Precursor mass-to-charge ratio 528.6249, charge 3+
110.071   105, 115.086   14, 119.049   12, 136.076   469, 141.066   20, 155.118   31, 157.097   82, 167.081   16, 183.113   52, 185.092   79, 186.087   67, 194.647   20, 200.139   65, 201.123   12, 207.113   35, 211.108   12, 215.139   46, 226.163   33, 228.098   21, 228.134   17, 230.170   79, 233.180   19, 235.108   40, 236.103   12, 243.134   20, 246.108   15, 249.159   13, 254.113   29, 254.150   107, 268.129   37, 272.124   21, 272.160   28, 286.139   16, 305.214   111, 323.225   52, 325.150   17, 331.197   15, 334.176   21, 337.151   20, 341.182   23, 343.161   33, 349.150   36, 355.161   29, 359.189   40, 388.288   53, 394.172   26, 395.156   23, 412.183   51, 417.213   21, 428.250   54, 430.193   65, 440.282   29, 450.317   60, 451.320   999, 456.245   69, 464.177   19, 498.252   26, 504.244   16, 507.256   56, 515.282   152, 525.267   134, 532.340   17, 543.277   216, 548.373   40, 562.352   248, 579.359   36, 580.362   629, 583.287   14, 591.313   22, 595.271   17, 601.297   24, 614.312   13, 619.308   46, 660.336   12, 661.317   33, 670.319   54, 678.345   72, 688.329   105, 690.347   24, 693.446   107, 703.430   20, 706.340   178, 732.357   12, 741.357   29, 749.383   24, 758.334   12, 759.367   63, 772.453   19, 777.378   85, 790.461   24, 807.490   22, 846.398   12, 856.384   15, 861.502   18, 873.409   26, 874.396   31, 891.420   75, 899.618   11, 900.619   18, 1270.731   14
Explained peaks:
451.320  y1
226.163  y1++
580.362  y2
693.446  y3
807.490  y4
185.092  b2
272.124  b3
430.193  b5
543.277  b6
706.340  b7
777.378  b8
891.420  b9
562.352  y2-H2O
790.461  y4-NH3
861.502  y5-NH3
167.081  b2-H2O
254.113  b3-H2O
355.161  b4-H2O
412.183  b5-H2O
525.267  b6-H2O
688.329  b7-H2O
759.367  b8-H2O
873.409  b9-H2O
874.396  b9-NH3
157.097  a2
515.282  a6
678.345  a7
749.383  a8
186.087  AN internal
200.139  NL-CO internal
207.113  YA-CO internal
215.139  LE-CO internal
228.098  STG-H2O internal
228.134  NL internal
235.108  YA internal
243.134  LE internal
246.108  STG internal
254.150  TGL-H2O internal
268.129  PST-H2O internal
272.160  TGL internal
286.139  PST internal
334.176  GLY internal
343.161  PSTG internal
349.150  YAN internal
456.245  PSTGL internal
619.308  PSTGLY internal
136.076  Imm-Y
305.214  cleaved tag
Ranking:
* SPSTGLYANLEK(tmtpro) 99%
Modifications: a TMTpro tag on K12 | Elemental formula: C64[13C]7H115N15[15N]2O23 | Monoisotopic mass: 1582.8527 Da | Precursor mass error: +0.1 ppm | Backbone bonds with an ion: 9 of 11 | Species: Rattus norvegicus

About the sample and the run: The sample was taken from Rattus norvegicus. Cleaved with trypsin. The experiment used Q Exactive HF as its mass spectrometer.